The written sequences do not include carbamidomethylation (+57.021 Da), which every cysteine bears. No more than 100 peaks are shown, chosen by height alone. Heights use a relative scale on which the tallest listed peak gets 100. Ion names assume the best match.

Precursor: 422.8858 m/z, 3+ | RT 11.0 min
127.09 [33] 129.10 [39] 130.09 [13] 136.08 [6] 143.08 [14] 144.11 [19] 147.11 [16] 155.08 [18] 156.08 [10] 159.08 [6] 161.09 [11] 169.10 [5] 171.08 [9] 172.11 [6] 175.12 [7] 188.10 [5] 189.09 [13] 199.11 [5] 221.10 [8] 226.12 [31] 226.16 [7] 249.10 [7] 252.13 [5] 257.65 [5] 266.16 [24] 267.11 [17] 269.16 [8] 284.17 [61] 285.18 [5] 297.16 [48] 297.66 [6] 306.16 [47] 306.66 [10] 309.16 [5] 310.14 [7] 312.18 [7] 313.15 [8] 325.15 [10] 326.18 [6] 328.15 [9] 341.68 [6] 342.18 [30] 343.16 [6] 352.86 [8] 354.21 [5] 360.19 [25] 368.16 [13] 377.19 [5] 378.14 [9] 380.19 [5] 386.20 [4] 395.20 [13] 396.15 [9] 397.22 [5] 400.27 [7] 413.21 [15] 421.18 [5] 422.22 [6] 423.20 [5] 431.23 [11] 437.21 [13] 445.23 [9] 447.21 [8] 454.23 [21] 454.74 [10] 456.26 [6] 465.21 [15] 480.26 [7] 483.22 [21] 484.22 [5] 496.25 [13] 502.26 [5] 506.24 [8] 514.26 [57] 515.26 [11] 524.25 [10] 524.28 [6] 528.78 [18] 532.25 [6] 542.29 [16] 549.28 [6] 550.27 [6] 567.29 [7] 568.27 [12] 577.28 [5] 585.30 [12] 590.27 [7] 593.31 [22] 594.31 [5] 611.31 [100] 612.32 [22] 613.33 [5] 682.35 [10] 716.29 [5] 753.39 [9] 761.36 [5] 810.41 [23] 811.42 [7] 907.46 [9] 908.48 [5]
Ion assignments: y1 (147.11); y2 (284.17); y3 (413.21); y5 (611.31); y5²⁺ (306.16); y6 (682.35); y6²⁺ (341.68); y8 (810.41); y9 (907.46); y9²⁺ (454.23); b3 (360.19); b5 (514.26); b6 (585.30); b8 (753.39); b8²⁺ (377.19); y1-H2O (129.10); y1-NH3 (130.09); y2-H2O (266.16); y3-H2O (395.20); y5-H2O (593.31); y5-H2O²⁺ (297.16); y9-H2O²⁺ (445.23); b3-H2O (342.18); b3-NH3 (343.16); b5-H2O (496.25); b6-H2O (567.29); b6-NH3 (568.27); internal PG-CO (127.09); internal AA (143.08); internal PG (155.08); internal AP (169.10); internal PT (199.11); internal PGA (226.12); internal KP (226.16); internal EH-H2O (249.10); internal EH (267.11); internal PTE-H2O (310.14); internal PTE (328.15); internal KPGA (354.21); internal TEH (368.16); internal PTEH (465.21); y2 13C (285.18); y5-H2O²⁺ 13C (297.66); y5²⁺ 13C (306.66); y9²⁺ 13C (454.74); b5 13C (515.26); y5-H2O 13C (594.31); y5 13C (612.32); y8 13C (811.42)
Likeliest peptide: [Carbamyl]-STKPGAAPTEHK
Match confidence: 0.99
Modified residues: carbamylation on the N-terminus | Intensity explained: 69% | Protein match: Cell cycle and apoptosis regulator protein 2 (CCAR2, Q8N163) | Position in protein: 789-800 | Order taken from the database: S1-K3

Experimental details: The analysed material came from Homo sapiens. Sample details: clinical group: histologically normal; time: adult; material: monocytes; extract: basic reversed-phase peptide fractionation; method: basic reversed-phase fractionation, LTQ Orbitrap Elite; fraction: 07. Protein digestion was performed with trypsin. The method of fragmentation was HCD.